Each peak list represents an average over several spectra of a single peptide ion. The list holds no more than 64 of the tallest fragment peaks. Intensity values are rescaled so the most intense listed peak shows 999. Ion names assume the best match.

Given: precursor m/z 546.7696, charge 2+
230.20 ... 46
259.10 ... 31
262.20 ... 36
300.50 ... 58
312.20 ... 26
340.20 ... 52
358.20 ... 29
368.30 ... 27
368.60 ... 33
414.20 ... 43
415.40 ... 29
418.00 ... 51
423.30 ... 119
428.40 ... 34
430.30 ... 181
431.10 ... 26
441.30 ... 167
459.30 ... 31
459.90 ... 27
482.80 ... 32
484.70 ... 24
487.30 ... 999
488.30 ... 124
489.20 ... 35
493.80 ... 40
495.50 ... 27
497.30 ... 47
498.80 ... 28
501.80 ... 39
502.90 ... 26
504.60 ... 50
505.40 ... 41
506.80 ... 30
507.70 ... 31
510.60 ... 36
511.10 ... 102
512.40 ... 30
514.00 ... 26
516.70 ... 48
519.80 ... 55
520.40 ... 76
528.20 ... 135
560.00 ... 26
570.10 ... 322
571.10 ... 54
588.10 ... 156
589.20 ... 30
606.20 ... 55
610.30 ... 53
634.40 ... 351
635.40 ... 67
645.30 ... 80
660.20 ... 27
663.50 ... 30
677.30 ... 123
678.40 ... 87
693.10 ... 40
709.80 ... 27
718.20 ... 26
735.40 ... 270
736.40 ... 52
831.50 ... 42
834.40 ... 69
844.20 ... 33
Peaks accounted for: y2 (262.20), y4 (430.30), y5 (487.30), y6 (634.40), y7 (735.40), y8 (834.40), b2 (259.10), b3 (358.20), b4 (459.30), b8 (831.50), b3-H2O (340.20), b4-H2O (441.30), b6-H2O (645.30), y4 13C (431.10), y5 13C (488.30), y6 13C (635.40), y7 13C (736.40)
Peptide: EEVTFGPASR (0.99)
Mods: none
Chemical formula: C47H73N13O17
Theoretical neutral mass: 1091.5247 Da
Share of listed intensity explained: 51%
Bonds covered: 6 of 9

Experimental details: This one is from Schizosaccharomyces pombe. Method used for fragmentation: CID. Low-resolution MS/MS; allow 0.5 m/z on fragment masses.